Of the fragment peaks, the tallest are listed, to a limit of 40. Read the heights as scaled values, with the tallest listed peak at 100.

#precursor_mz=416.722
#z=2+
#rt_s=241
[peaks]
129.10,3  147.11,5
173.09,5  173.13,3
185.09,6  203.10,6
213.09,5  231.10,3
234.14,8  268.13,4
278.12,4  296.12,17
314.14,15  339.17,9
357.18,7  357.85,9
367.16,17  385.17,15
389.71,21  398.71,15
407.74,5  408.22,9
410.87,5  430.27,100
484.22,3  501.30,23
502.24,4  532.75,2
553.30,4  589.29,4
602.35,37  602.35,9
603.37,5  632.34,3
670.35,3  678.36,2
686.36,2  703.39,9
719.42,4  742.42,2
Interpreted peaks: 147.11 y1 +K, 234.14 y2 +S, 430.27 y4 +PV, 501.30 y5 +A, 602.35 y6 +T, 703.39 y7 +T, 231.10 b2 +ET, 213.09 b2-18, 314.14 b3-18, 385.17 b4-18, 203.10 a2, 408.22 precursor-17^2+, 173.09 TA internal
Peptide call: ETTAPVSK, probability 90%
Mods: none | Matched intensity: 51% | Backbone bonds with an ion: 6 of 7 | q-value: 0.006 | Order not fixed by the main ion series: P5-V6

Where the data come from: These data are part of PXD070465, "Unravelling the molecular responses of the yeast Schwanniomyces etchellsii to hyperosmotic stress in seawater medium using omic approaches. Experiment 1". Recorded for this sample: organism: Schwanniomyces etchellsii; strain: CECT 11406; material: yeast cells. Digestion: trypsin. Data acquired on TripleTOF 6600+.